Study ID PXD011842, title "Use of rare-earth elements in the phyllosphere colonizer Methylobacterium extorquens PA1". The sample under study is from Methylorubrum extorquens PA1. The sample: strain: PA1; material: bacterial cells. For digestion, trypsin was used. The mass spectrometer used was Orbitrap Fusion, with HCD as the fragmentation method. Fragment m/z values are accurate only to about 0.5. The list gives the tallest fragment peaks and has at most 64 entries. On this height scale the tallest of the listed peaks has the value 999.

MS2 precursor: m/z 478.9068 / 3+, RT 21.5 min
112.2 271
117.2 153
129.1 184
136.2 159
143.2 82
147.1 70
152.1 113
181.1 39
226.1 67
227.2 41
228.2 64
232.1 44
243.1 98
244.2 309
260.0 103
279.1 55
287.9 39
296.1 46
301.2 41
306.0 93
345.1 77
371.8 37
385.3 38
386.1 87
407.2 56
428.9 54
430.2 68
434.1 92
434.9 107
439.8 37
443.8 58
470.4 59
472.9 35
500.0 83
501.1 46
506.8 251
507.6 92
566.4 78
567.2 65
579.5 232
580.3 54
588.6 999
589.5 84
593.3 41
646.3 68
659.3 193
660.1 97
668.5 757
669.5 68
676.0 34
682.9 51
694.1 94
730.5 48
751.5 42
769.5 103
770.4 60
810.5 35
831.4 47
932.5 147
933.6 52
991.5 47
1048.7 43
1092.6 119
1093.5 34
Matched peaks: 147.1 -> y1, 244.2 -> y2, 345.1 -> y3, 769.5 -> y7, 385.3 -> y7++, 506.8 -> y9++, 588.6 -> y10++, 668.5 -> y11++, 260.0 -> b2, 129.1 -> y1-H2O, 226.1 -> y2-H2O, 579.5 -> y10-H2O++, 659.3 -> y11-H2O++, 232.1 -> a2, 136.2 -> immonium Y, 770.4 -> y7 13C
Assignment: VC[+57.0215]YSRPPTETPK - very strong, 99%
Formula: C62H99N17O20S
Calculated monoisotopic mass: 1433.6973 Da
Mass error: +0.9 ppm
Matched intensity: 52%
Organism: Methylorubrum extorquens
Neutral mass: 1433.699 Da